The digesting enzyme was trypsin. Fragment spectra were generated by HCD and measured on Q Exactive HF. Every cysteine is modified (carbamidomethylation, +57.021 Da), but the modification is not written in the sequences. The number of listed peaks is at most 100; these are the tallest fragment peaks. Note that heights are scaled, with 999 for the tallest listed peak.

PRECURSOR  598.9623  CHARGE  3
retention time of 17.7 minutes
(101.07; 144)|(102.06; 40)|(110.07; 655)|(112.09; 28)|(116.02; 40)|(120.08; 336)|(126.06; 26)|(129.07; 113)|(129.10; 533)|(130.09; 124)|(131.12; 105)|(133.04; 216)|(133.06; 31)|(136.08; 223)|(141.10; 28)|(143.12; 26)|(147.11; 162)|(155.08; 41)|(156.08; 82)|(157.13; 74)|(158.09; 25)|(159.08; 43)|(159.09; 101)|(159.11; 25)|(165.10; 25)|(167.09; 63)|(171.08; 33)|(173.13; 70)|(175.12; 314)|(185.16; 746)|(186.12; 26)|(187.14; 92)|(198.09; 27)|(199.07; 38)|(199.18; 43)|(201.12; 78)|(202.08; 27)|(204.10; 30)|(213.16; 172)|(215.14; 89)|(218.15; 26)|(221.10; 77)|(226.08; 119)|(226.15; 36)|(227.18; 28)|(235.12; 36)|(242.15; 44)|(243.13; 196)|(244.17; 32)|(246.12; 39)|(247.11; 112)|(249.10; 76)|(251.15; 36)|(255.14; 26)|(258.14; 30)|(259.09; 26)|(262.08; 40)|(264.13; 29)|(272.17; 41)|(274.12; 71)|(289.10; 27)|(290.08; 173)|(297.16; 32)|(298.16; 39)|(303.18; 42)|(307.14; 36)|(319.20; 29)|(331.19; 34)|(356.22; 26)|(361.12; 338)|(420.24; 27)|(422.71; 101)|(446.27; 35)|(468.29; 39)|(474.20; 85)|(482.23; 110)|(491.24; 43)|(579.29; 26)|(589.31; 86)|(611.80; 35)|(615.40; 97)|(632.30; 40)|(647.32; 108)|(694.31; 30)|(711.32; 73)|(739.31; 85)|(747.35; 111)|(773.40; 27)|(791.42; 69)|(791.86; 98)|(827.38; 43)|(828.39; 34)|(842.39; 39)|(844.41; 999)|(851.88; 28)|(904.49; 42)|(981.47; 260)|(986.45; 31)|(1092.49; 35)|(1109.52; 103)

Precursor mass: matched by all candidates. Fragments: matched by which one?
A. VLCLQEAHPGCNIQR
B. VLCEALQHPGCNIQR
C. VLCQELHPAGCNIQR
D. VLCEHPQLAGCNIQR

VLCEALQHPGCNIQR, choice B. Matched fragment ions of the b and y series: 9 for A, 12 for B, 5 for C and 6 for D.

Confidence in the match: 0.99
Peak labels:
y1: 175.12
y2: 303.18
y6: 747.35
y7: 844.41
y7^2+: 422.71
y8: 981.47
y8^2+: 491.24
y9: 1109.52
y10^2+: 611.80
y11^2+: 647.32
y13^2+: 791.86
b2: 213.16
y1-17: 158.09
y7-17: 827.38
y9-17: 1092.49
a2: 185.16
internal CEA: 361.12
internal LCEA: 474.20
Imm-Q: 101.07
Imm-E: 102.06
Imm-H: 110.07
Imm-R-17: 112.09
Imm-C(cam): 133.04